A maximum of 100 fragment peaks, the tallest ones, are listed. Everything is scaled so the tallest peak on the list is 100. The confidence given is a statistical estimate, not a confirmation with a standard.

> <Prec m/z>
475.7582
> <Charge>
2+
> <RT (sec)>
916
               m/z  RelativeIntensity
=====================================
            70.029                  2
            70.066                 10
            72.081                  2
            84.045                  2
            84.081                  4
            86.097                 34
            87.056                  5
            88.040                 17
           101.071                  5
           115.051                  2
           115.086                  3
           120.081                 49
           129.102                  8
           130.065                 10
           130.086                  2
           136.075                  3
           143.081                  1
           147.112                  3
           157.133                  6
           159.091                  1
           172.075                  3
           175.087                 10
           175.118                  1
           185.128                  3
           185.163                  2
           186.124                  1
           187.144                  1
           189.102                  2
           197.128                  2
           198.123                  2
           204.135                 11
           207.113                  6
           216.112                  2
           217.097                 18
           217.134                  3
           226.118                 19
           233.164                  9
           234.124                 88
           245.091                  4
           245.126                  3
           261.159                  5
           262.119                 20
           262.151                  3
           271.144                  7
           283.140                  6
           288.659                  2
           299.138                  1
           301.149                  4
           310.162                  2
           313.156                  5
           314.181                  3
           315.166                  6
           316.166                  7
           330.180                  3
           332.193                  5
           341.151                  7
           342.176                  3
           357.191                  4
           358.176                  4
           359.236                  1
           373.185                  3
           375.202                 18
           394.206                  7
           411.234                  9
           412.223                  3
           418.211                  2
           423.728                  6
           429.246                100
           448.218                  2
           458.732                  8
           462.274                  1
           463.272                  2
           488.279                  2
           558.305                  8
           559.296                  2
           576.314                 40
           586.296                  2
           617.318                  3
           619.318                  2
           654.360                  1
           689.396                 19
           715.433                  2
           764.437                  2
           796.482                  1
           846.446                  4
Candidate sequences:
* NFLFPQGK 0.99
Modifications: none
Monoisotopic mass: 949.5022 Da
Precursor error: -0.3 ppm
Cleavages seen: 6 of 7
Marked peaks: 429.246: y4; 234.124: a2; 120.081: imm(F); 576.314: y5; 86.097: imm(L/I); 262.119: b2; 689.396: y6; 226.118: internal PQ; 375.202: b3; 204.135: y2; 70.066: imm(P); 233.164: internal FL-CO; 411.234: y4-H2O; 129.102: y1-H2O; 315.166: y3-NH3; 283.140: internal PQG; 101.071: imm(Q); 332.193: y3; 87.056: a1; 261.159: internal FL; 84.081: imm(K-NH3); 245.091: b2-NH3; 358.176: b3-NH3; 357.191: b3-H2O; 147.112: y1; 373.185: internal FPQ; 412.223: y4-NH3; 314.181: y3-H2O; 245.126: internal FP; 217.134: internal FP-CO; 198.123: internal PQ-CO; 619.318: b5; 84.045: imm(Q-NH3); 130.086: y1-NH3; 288.659: y5(2+); 186.124: y2-H2O

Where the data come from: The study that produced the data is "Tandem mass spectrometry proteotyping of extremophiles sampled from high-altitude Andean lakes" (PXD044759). The sample: organism: unclassified Chromatiaceae bacterium; strain: isolate SS13; material: cells. Proteins were cut into peptides with trypsin. Data were collected on Q Exactive HF.